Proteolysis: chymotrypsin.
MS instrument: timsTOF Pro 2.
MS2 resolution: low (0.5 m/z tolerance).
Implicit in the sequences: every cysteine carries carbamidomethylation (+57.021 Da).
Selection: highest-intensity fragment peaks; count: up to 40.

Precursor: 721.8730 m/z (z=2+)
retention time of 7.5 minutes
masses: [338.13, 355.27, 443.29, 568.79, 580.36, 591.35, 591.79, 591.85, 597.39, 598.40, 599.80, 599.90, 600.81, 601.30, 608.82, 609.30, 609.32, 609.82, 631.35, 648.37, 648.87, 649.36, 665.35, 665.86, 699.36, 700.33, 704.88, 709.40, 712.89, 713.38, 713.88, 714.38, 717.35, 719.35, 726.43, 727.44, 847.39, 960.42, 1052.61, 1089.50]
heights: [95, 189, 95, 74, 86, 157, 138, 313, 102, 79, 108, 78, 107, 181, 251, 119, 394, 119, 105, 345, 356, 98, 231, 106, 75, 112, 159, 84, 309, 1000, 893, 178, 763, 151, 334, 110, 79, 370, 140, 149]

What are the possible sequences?
LIQKNEPTKENE, firm, 99%

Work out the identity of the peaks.
717.35 y6; 960.42 y8; 648.37 b11^2+; 726.43 b6; 712.89 parent-H2O^2+; 608.82 y10^2+; 665.35 y11^2+; 355.27 b3; 591.35 b10^2+; 1052.61 b9; 700.33 y6-NH3; 727.44 b6 13C; 599.80 y10-H2O^2+; 597.39 b5; 338.13 b3-NH3; 580.36 b5-NH3; 709.40 b6-NH3; 699.36 y6-H2O

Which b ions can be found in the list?
b3, b5, b6, b9, b10 and b11.

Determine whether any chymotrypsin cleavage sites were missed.
The chain stayed uncut after L1, which makes 1.